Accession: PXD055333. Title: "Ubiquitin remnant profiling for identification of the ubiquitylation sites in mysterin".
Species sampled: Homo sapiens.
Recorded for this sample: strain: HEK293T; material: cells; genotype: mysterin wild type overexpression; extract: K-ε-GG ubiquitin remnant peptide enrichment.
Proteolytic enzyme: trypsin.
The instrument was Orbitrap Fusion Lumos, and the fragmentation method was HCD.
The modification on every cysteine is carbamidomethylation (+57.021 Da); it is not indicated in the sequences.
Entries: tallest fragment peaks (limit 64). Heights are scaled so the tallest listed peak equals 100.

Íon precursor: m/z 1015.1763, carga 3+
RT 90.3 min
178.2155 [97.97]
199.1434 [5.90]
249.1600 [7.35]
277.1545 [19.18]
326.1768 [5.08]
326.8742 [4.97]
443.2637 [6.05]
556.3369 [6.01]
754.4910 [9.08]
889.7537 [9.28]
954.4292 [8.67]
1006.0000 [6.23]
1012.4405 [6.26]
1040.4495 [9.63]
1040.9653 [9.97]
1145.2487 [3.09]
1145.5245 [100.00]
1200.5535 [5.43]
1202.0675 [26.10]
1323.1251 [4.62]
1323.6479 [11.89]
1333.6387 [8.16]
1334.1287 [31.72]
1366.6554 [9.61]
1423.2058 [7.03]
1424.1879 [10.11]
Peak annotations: y8 (1012.4405), y16++ (954.4292), y18++ (1040.4495), y20++ (1145.5245), y21++ (1202.0675), y22++ (1323.1251), y23++ (1366.6554), y24++ (1423.2058), b2 (199.1434), b6 (754.4910), internal-LSK[GG] (443.2637)
Best match: VVLSK[GG]LPIGDVATQYFADRDMFCAGR
Probability: 0.90
Modifications: a diglycine remnant of ubiquitin on K5
Monoisotopic mass: 3042.5055 Da
Precursor mass error: +0.5 ppm
Bond coverage: 8 of 25
Source protein: T-complex protein 1 subunit eta (CCT7, Q99832)
Taxon: Homo sapiens
Precursor neutral mass: 3042.507 Da
Order taken from the database: P7-I8, G9-D10, V11-D18, R19-R26